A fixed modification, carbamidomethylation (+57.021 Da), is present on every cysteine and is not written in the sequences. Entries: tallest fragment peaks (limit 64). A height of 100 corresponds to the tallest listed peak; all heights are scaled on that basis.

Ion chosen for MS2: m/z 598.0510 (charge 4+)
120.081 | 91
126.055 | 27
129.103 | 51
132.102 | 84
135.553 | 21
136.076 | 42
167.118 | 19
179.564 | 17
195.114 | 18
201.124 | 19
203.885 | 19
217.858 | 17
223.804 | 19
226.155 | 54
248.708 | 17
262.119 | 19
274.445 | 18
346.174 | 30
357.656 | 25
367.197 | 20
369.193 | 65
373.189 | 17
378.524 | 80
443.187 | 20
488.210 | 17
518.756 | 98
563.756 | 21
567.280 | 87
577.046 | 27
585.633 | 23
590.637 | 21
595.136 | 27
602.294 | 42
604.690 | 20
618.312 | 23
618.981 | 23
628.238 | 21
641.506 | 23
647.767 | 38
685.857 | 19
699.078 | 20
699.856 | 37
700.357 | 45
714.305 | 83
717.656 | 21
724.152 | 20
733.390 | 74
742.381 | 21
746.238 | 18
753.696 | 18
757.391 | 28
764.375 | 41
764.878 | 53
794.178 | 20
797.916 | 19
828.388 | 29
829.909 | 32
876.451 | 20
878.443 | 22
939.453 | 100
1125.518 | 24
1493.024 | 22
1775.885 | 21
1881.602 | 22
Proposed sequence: DSREPEPKPPPPAEEPKNFDL, probability 90%
Modifications: none
From protein: [histone H3]-lysine(4) N-trimethyltransferase (LOC113503142, A0A7E5WK94)
Residues whose order the peaks leave open: D1-E4, P5-E6, P7-K8, P11-A13, P16-D20
Assigned peaks:
m/z 120.081: immonium F
m/z 132.102: y1
m/z 167.118: internal-PP-CO
m/z 195.114: internal-PP
m/z 226.155: internal-PK
m/z 262.119: internal-NF
m/z 346.174: b9^3+
m/z 357.656: b6^2+
m/z 367.197: y6^2+
m/z 378.524: b10^3+
m/z 488.210: b4
m/z 518.756: b9^2+
m/z 567.280: b10^2+
m/z 602.294: internal-PKNFD
m/z 699.856: b13^2+
m/z 700.357: b13^2+ 13C
m/z 714.305: b6
m/z 733.390: y6
m/z 764.375: b14^2+
m/z 764.878: b14^2+ 13C
m/z 939.453: b8

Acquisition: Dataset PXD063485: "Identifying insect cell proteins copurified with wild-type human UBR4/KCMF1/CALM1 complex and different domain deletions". The sample under study is from Trichoplusia ni. The sample: strain: High Five cells; material: purified recombinant human UBR4/KCMF1/CALM1 complex with copurified insect proteins; extract: HisTrap affinity and size-exclusion purification. The proteins were cleaved with Asp-N. Note that the data were acquired on Orbitrap Exploris 480 with HCD fragmentation.